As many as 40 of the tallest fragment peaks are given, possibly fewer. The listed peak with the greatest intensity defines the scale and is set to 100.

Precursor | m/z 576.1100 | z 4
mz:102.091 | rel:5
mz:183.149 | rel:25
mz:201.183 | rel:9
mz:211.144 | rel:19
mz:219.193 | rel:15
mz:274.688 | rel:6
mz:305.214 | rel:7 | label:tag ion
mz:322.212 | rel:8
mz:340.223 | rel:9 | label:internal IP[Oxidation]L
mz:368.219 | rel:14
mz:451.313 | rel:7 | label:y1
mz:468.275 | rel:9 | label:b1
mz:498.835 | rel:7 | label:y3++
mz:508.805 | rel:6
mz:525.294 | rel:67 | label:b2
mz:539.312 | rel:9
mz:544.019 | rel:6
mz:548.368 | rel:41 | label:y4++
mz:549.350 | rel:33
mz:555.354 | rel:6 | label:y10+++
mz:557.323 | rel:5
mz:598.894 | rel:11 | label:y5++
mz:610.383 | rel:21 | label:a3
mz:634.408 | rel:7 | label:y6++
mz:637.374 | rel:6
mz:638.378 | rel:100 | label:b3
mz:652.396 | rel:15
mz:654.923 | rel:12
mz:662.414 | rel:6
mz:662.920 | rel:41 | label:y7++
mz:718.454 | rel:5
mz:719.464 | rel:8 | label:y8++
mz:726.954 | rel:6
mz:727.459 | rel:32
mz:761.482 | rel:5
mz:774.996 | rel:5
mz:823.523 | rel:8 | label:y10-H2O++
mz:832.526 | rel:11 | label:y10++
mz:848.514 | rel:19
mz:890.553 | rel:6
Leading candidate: [iTRAQ8plex]-YGIP[Oxidation]LLGATVK[iTRAQ8plex]P[Oxidation]K[iTRAQ8plex] (0.99)
Modified residues: an iTRAQ 8-plex tag on the N-terminus, oxidation on P4, an iTRAQ 8-plex tag on K11, oxidation on P12 and an iTRAQ 8-plex tag on K13
Matched intensity: 56%
Bond coverage: 10 of 12
Neutral mass: 2300.411 Da
Residues the ladder does not order: P4-L5, K11-P12

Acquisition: Taxonomy: Phaeodactylum tricornutum. Sample conditions: material: cells; fraction: fraction 4. Instrument for these spectra: LTQ Orbitrap Velos.